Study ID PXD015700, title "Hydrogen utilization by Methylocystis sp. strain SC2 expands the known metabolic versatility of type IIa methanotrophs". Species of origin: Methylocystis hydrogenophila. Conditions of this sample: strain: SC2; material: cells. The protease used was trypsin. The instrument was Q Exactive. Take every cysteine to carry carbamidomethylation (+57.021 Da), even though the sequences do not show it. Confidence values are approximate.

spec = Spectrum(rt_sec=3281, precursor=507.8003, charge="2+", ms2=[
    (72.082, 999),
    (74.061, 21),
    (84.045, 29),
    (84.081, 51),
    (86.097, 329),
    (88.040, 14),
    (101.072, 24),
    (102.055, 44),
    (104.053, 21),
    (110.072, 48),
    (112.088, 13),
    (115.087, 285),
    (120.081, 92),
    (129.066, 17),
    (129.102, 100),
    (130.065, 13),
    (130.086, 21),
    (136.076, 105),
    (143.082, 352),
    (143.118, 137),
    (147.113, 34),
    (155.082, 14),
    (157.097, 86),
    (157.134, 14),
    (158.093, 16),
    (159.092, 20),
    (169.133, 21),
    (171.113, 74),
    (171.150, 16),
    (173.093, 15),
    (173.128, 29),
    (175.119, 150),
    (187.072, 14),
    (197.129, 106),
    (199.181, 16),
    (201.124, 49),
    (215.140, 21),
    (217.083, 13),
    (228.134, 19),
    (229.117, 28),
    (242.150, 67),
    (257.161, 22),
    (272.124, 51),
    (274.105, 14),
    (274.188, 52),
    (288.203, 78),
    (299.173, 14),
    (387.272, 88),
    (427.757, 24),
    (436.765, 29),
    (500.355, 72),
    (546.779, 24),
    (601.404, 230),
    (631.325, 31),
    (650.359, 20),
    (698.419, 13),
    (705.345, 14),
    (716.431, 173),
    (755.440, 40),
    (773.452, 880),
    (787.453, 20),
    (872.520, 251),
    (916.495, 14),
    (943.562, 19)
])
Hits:
- AAVGDTLLVR, firm
Chemical formula: C44H79N13O14
Error: -0.9 ppm
Protein match: 2Fe-2S iron-sulfur cluster binding domain-containing protein (F7D13_15990, A0ABX6EQ93)
Precursor neutral mass: 1013.586 Da
Residues whose order the peaks leave open: none
Fragment assignments: 72.082 is immonium V, 74.061 is immonium T, 86.097 is immonium L/I, 88.040 is immonium D, 112.088 is immonium R-NH3, 115.087 is a2, 129.102 is internal VG-CO, 143.082 is b2, 143.118 is internal AV-CO, 157.097 is internal VG, 158.093 is y1-NH3, 171.113 is internal AV, 175.119 is y1, 197.129 is internal TL-H2O, 215.140 is internal TL, 217.083 is internal DT, 228.134 is internal AVG, 242.150 is b3, 257.161 is y2-NH3, 272.124 is internal VGD, 274.105 is internal GDT, 274.188 is y2, 299.173 is b4, 387.272 is y3, 427.757 is y8-H2O^2, 436.765 is y8^2, 500.355 is y4, 601.404 is y5, 698.419 is y6-H2O, 716.431 is y6, 755.440 is y7-H2O, 773.452 is y7, 872.520 is y8, 943.562 is y9